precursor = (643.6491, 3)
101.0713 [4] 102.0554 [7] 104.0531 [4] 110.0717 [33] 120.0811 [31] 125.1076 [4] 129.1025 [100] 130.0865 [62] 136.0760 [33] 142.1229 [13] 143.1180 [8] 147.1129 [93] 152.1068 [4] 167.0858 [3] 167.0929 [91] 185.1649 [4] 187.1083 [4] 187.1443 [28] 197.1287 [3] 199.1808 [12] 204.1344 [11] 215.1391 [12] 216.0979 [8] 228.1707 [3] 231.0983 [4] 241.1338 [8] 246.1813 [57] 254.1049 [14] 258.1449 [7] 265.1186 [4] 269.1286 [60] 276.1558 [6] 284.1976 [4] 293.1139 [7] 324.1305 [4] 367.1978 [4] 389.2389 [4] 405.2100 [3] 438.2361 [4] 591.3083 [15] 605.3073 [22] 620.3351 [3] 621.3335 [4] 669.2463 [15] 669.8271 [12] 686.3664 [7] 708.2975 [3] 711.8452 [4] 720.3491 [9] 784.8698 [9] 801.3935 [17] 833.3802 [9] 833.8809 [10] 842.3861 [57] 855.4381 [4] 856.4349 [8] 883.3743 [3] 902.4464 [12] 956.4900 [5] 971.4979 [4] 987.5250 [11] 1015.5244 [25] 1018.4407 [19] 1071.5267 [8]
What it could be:
1) LGLMRDDTLH[+57.0215]ETEDVK (high)
Mods: carbamidomethylation on H10
Molecular formula: C80H133N23O30S
Monoisotopic mass: 1927.9309 Da
Precursor mass error: -2.8 ppm
Explained intensity: 59%
Cleavages seen: 10 of 15
Protein match: Cytochrome b-c1 complex subunit 7 (Uqcrb, Q9D855)
Peak assignments:
101.0713 [4] [n/a] 102.0554 [7] [imm(E)] 104.0531 [4] [imm(M)] 110.0717 [33] [imm(H)] 120.0811 [31] [n/a] 125.1076 [4] [n/a] 129.1025 [100] [y1-H2O] 130.0865 [62] [y1-NH3] 136.0760 [33] [n/a] 142.1229 [13] [n/a] 143.1180 [8] [a2] 147.1129 [93] [y1] 152.1068 [4] [n/a] 167.0858 [3] [n/a] 167.0929 [91] [n/a] 185.1649 [4] [n/a] 187.1083 [4] [n/a] 187.1443 [28] [internal TL-CO] 197.1287 [3] [internal TL-H2O] 199.1808 [12] [n/a] 204.1344 [11] [n/a] 215.1391 [12] [internal TL] 216.0979 [8] [n/a] 228.1707 [3] [y2-H2O] 231.0983 [4] [internal ET] 241.1338 [8] [n/a] 246.1813 [57] [y2] 254.1049 [14] [n/a] 258.1449 [7] [n/a] 265.1186 [4] [n/a] 269.1286 [60] [n/a] 276.1558 [6] [n/a] 284.1976 [4] [b3] 293.1139 [7] [n/a] 324.1305 [4] [internal H[+57.0215]E] 367.1978 [4] [n/a] 389.2389 [4] [n/a] 405.2100 [3] [n/a] 438.2361 [4] [n/a] 591.3083 [15] [n/a] 605.3073 [22] [b10^2] 620.3351 [3] [n/a] 621.3335 [4] [n/a] 669.2463 [15] [n/a] 669.8271 [12] [b11^2] 686.3664 [7] [b6] 708.2975 [3] [n/a] 711.8452 [4] [b12-NH3^2] 720.3491 [9] [y6] 784.8698 [9] [b13^2] 801.3935 [17] [b7] 833.3802 [9] [b14-H2O^2] 833.8809 [10] [b14-NH3^2] 842.3861 [57] [b14^2] 855.4381 [4] [n/a] 856.4349 [8] [n/a] 883.3743 [3] [n/a] 902.4464 [12] [b8] 956.4900 [5] [n/a] 971.4979 [4] [n/a] 987.5250 [11] [a9] 1015.5244 [25] [b9] 1018.4407 [19] [n/a] 1071.5267 [8] [n/a]

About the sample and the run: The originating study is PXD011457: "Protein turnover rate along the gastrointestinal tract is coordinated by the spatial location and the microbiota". The sample comes from Mus musculus. Conditions of this sample: fraction: SAX fraction pH 3. Digest: trypsin. The fragmentation method was HCD.